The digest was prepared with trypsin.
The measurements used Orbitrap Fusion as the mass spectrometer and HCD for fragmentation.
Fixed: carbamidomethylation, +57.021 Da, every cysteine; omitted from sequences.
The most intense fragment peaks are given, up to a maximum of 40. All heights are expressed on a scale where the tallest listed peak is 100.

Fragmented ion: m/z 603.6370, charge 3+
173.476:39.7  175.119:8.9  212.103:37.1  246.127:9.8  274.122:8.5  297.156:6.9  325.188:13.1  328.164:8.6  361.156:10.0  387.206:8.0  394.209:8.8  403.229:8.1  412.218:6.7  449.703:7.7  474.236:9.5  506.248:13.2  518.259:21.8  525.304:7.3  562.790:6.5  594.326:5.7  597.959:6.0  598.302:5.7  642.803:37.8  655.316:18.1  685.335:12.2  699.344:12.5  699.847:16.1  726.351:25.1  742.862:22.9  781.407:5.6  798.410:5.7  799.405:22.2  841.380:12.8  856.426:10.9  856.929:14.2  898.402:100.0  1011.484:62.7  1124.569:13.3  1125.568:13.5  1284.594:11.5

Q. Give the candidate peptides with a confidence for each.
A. PNLSICILGDAHDLDR
Conf.: very strong

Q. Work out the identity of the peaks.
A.
| m/z | ion |
|---|---|
| 175.12 | y1 |
| 403.23 | y3 |
| 518.26 | y4 |
| 655.32 | y5 |
| 328.16 | y5++ |
| 726.35 | y6 |
| 841.38 | y7 |
| 898.40 | y8 |
| 449.70 | y8++ |
| 1011.48 | y9 |
| 506.25 | y9++ |
| 1124.57 | y10 |
| 562.79 | y10++ |
| 1284.59 | y11 |
| 642.80 | y11++ |
| 699.34 | y12++ |
| 742.86 | y13++ |
| 799.41 | y14++ |
| 856.43 | y15++ |
| 212.10 | b2 |
| 325.19 | b3 |
| 412.22 | b4 |
| 525.30 | b5 |
| 685.34 | b6 |
| 798.41 | b7 |
| 394.21 | b4-H2O |
| 597.96 | p-NH3+++ |
| 246.13 | IC-CO internal |
| 274.12 | IC internal |
| 361.16 | SIC internal |
| 387.21 | ICI internal |
| 474.24 | LSIC internal |
| 699.85 | y12++ 13C |
| 856.93 | y15++ 13C |
| 1125.57 | y10 13C |

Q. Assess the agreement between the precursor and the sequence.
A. The calculated m/z is 603.6368, so the error is +0.3 ppm.